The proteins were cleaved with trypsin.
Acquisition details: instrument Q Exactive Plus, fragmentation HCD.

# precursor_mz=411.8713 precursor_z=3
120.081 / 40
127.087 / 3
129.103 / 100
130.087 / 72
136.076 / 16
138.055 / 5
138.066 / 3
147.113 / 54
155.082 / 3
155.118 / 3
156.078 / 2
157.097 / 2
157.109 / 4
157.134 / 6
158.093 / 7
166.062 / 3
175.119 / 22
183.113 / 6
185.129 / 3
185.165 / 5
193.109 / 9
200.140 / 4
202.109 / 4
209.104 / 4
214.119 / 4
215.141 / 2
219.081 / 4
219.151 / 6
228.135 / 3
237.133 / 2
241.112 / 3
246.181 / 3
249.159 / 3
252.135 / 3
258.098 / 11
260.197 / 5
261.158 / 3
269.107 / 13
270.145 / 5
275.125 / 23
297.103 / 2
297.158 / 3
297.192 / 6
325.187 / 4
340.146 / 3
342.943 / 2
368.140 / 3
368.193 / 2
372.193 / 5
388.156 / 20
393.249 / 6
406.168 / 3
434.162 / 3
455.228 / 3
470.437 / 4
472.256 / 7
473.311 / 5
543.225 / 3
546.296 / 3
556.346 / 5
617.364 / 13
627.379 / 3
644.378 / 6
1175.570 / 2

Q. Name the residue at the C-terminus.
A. Lysine (K)

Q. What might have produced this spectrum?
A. HHMHAM(ox)LNVK
Posterior probability: 99%
Not ruled out: -

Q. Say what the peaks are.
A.
  129.103 y1-H2O
  130.087 y1-NH3
  147.113 y1
  275.125 b2
  388.156 b3-H2O
  473.311 y4
  556.346 y5-CH4SO
  543.225 b4
  627.379 y6-CH4SO
  406.168 b3
  246.181 y2
  138.066 b2++
  340.146 internal MHA

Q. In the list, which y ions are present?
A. y1, y2 and y4.

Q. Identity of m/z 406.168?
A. m/z 406.168 is assigned as b3, that is, the first 3 residues (HHM), charge 1+.